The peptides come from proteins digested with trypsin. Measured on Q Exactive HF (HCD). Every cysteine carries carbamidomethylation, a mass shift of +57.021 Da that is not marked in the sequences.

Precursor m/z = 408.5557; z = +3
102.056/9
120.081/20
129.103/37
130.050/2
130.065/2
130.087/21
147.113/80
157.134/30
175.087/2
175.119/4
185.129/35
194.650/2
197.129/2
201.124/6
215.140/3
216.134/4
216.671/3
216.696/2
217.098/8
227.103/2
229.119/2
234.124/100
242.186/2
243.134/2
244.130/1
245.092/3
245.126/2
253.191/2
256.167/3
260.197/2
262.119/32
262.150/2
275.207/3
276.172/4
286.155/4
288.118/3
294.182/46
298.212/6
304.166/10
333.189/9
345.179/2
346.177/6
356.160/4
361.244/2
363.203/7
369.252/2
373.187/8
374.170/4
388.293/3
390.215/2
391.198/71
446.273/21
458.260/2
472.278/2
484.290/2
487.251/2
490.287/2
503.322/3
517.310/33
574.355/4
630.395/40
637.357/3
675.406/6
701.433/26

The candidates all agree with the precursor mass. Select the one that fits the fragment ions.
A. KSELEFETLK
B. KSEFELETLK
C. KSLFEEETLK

Choice A, KSELEFETLK. b and y ions matched in the spectrum: 8 for A, 6 for B and 5 for C.

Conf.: 0.99
What each peak is: imm E at 102.056, imm F at 120.081, y1-H2O+ at 129.103, y1-NH3+ at 130.087, y1+ at 147.113, b2+ at 216.134, y2-H2O+ at 242.186, y2+ at 260.197, b3+ at 345.179, y3+ at 361.244, b4+ at 458.260, y4-H2O+ at 472.278, y4+ at 490.287, y5+ at 637.357
Apparently also in the isolation window: IALALASR, 2+, precursor 407.76. Ions: y1+ at 175.119, b2+ at 185.129, y2+ at 262.150, b3+ at 298.212, y3+ at 333.189, b4+ at 369.252, y4+ at 446.273, y5+ at 517.310, y6+ at 630.395, y7+ at 701.433